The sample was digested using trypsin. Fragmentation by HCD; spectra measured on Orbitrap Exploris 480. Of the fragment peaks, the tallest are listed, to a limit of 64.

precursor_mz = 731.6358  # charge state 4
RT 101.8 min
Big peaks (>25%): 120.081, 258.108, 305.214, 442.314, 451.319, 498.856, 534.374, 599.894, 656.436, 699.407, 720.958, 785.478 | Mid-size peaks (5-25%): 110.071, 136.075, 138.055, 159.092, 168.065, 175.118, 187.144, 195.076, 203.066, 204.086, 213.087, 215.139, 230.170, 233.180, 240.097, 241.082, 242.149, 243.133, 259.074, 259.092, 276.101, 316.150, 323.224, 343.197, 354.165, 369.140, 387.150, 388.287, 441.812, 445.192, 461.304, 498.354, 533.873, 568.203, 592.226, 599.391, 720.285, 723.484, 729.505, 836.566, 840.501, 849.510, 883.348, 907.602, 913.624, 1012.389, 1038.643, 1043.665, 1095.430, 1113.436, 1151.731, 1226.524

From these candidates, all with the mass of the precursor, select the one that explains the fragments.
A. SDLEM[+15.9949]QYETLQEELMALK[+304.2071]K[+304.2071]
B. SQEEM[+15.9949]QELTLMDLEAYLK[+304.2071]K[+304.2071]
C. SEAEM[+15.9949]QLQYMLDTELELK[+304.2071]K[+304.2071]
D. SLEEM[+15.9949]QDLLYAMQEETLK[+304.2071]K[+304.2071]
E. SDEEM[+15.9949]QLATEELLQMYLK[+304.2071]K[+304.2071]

A, namely SDLEM[+15.9949]QYETLQEELMALK[+304.2071]K[+304.2071]. The number of matched b and y ions is 18 for A, 3 for B, 3 for C, 3 for D and 4 for E.

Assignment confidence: 99%
What each peak is:
136.075 → immonium Y
187.144 → TL-CO internal
203.066 → b(2)
215.139 → TL internal
240.097 → QE-H2O internal
241.082 → EE-H2O internal
242.149 → LQ internal
243.133 → LE internal
258.108 → QE internal
259.092 → EE internal
276.101 → M[+15.9949]Q internal
305.214 → whole tag
316.150 → b(3)
343.197 → TLQ internal
369.140 → QEE-H2O internal
387.150 → QEE internal
442.314 → y(2)++
445.192 → b(4)
451.319 → y(1)
498.856 → y(3)++
534.374 → y(4)++
568.203 → EM[+15.9949]QY internal
592.226 → b(5)
599.894 → y(5)++
656.436 → y(6)++
720.285 → b(6)
720.958 → y(7)++
785.478 → y(8)++
840.501 → y(9)-H2O++
849.510 → y(9)++
883.348 → b(7)
1012.389 → b(8)
1095.430 → b(9)-H2O
1113.436 → b(9)
1226.524 → b(10)